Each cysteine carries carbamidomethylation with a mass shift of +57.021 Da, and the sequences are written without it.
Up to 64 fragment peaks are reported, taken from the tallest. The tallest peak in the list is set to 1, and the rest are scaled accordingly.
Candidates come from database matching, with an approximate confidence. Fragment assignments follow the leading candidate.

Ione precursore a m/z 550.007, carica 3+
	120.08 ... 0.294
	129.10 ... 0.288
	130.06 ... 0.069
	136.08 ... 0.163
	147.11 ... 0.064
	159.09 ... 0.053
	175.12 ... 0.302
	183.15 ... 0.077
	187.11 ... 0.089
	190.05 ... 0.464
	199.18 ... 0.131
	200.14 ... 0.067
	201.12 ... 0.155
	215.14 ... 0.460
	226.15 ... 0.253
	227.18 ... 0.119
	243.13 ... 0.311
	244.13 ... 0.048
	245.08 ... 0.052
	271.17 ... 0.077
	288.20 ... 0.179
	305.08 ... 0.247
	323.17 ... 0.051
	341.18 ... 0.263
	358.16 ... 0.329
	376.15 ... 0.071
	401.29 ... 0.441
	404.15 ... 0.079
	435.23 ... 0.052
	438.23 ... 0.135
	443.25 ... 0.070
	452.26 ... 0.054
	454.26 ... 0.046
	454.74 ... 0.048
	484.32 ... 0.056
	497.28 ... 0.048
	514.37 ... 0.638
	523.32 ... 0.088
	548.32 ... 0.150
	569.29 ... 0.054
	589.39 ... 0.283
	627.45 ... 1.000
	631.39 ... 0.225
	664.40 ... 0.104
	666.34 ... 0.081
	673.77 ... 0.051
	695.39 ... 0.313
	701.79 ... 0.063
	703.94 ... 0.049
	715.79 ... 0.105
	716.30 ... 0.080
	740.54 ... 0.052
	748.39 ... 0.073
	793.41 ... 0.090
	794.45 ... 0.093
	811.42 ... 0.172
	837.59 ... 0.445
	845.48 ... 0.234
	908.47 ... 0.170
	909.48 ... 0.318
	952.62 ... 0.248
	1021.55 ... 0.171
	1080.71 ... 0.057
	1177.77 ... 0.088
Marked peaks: 175.12 [y1], 199.18 [IL-CO internal], 215.14 [a2], 226.15 [PK internal], 227.18 [IL internal], 243.13 [b2], 245.08 [ED internal], 271.17 [y2-NH3], 288.20 [y2], 341.18 [PKD internal], 358.16 [b3], 401.29 [y3], 438.23 [PKDP internal], 454.26 [DIPK internal], 454.74 [b8(2+)], 514.37 [y4], 589.39 [y10(2+)], 627.45 [y5], 664.40 [PKDPIL internal], 740.54 [y6], 793.41 [b7-H2O], 811.42 [b7], 837.59 [y7], 908.47 [b8], 952.62 [y8], 1021.55 [b9], 1080.71 [y9], 1177.77 [y10]
Putative peptide: LEDIPKDPILLLLR [99%]
Mods: none
Backbone bonds with an ion: 12 of 13
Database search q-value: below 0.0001
Source protein: Vitellogenin domain-containing protein (A0A7M7GF21)
Taxon: Nasonia vitripennis
Residues whose order the peaks leave open: L1-E2

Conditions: Organism(s): Nasonia vitripennis. Digestion was done with trypsin. Instrument used: Q Exactive HF.